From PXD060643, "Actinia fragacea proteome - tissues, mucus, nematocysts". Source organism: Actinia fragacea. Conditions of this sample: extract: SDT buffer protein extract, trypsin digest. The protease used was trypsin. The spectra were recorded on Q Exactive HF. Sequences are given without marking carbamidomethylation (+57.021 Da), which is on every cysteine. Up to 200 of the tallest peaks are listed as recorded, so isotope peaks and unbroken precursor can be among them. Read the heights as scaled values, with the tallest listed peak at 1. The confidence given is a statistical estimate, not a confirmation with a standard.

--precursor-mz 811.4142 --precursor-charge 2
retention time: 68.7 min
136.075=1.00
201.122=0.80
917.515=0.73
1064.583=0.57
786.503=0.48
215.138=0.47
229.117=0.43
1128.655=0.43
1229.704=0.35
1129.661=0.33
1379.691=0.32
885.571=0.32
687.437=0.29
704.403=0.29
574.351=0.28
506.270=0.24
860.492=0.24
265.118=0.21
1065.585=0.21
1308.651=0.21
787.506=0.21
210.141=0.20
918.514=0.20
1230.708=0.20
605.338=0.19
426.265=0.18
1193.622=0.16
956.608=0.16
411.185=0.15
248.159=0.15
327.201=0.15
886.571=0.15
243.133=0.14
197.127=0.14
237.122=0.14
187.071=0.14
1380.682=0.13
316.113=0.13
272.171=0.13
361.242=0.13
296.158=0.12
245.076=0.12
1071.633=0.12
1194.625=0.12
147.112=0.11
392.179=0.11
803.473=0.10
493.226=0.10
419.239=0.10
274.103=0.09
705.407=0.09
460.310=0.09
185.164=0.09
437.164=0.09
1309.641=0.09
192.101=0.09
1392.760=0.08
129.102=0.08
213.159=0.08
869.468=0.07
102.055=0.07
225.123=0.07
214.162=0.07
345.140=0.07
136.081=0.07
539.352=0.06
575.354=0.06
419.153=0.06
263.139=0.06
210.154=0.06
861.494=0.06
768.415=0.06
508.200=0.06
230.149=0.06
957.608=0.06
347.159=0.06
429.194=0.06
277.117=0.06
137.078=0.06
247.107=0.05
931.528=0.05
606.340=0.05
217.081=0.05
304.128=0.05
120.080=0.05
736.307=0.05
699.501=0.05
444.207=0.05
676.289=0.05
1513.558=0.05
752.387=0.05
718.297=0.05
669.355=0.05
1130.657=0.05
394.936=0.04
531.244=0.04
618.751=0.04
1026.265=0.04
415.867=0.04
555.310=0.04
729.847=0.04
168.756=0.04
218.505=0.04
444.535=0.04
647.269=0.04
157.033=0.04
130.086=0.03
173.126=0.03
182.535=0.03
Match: EIADEFGGVVVSFPR, 99%
Modifications: none | Theoretical neutral mass: 1620.8148 Da | Share of listed intensity explained: 34% | Backbone bonds with an ion: 12 of 14 | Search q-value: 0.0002 | Order not shown by the fragments: E1-I2, P14-R15
Marked peaks: 102.055 -> a1 | 120.080 -> imm(F) | 215.138 -> a2 | 225.123 -> b2-H2O | 243.133 -> b2 | 272.171 -> y2 | 296.158 -> b3-H2O | 316.113 -> internal ADE | 411.185 -> b4-H2O | 419.239 -> y3 | 429.194 -> b4 | 506.270 -> y4 | 605.338 -> y5 | 606.340 -> y5 M+1 | 704.403 -> y6 | 705.407 -> y6 M+1 | 803.473 -> y7 | 860.492 -> y8 | 861.494 -> y8 M+1 | 917.515 -> y9 | 918.514 -> y9 M+1 | 1064.583 -> y10 | 1065.585 -> y10 M+1 | 1193.622 -> y11 | 1194.625 -> y11 M+1 | 1308.651 -> y12 | 1379.691 -> y13 | 1380.682 -> y13 M+1